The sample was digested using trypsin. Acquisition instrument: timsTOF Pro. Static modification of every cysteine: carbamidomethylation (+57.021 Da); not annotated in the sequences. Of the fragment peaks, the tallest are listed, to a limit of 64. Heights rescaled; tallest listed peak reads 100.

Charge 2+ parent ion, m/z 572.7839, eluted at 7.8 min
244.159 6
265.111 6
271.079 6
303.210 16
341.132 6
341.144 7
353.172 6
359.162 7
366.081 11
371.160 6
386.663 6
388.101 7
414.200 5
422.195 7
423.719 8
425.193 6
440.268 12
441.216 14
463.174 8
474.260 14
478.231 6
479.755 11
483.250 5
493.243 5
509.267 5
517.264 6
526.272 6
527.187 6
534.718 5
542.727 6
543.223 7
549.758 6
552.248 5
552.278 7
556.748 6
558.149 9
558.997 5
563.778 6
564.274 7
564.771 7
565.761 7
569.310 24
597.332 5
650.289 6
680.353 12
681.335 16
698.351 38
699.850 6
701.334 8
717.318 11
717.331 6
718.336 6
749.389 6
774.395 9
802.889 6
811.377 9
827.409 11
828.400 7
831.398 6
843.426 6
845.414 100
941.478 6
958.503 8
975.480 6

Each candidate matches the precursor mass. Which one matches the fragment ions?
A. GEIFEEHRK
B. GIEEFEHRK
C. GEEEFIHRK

The answer is A, GEIFEEHRK. The b and y ions that match come to 7 for A, 4 for B and 4 for C.

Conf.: 99%
Peak annotations:
303.210  y2
440.268  y3
479.755  y7 2+
552.248  int. EEHR
552.278  y4-NH3
563.778  prec-H2O 2+
564.274  prec-NH3 2+
564.771  prec-NH3 2+ 13C
569.310  y4
681.335  y5-NH3
698.351  y5
827.409  y6-H2O
828.400  y6-NH3
845.414  y6
941.478  y7-NH3
958.503  y7